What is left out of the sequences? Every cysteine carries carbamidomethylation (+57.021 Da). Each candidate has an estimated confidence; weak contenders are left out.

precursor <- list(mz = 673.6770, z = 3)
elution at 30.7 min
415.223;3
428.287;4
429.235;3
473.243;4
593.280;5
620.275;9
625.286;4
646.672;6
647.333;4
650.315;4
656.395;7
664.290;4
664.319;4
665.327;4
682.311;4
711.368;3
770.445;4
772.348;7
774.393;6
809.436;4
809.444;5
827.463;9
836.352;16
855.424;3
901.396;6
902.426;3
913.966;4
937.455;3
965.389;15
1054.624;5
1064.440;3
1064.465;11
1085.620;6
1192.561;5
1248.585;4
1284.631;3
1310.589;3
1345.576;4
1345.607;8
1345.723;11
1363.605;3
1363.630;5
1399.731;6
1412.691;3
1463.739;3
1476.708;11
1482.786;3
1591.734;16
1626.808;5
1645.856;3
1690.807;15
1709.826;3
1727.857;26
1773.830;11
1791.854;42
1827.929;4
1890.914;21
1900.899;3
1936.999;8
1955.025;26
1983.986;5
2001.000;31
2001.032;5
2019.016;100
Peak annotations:
y3: 473.243
y4: 620.275
y6: 836.352
y7: 965.389
y8: 1064.465
y9: 1192.561
y10 2+: 625.286
y11: 1363.630
y11 2+: 682.311
y12: 1476.708
y13: 1591.734
y14: 1690.807
y15: 1791.854
y16: 1890.914
b4: 428.287
b6: 656.395
b7: 770.445
b8: 827.463
b10: 1054.624
b13: 1399.731
b15: 1709.826
b15 2+: 855.424
y6-CH4SO: 772.348
y7-CH4SO: 901.396
y11-H2O: 1345.607
y11-CH4SO 2+: 650.315
y14-CH4SO: 1626.808
y15-CH4SO: 1727.857
y15-H2O: 1773.830
y16-NH3 2+: 937.455
b8-H2O: 809.444
b14-CH4SO: 1482.786
p: 2019.016
int(TVDI): 429.235
Best match: KVTVDINGKVETDM[+15.9949]YYK
Estimated confidence: 0.99
Competing matches: none
Modified residues: oxidation on M14; Elemental formula: C89H143N21O30S; Precursor error: +3.0 ppm; Intensity explained: 69%; Protein match: DUF4403 family protein (D1632_02545, A0A3M7LI18); Protein positions: 399-415; Measured neutral mass: 2018.009 Da; Stretches of unproven order: T12-D13, Y16-K17

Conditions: Sample organism: Chryseobacterium nematophagum. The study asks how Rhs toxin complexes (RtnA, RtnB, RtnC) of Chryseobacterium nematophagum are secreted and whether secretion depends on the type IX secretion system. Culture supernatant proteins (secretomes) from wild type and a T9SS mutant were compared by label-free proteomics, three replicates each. Sample conditions: material: culture supernatant (secreted proteins); genotype: wild type; time: overnight culture; extract: TCA precipitation. The protein sample was treated with trypsin for digestion. Spectra were acquired on timsTOF HT.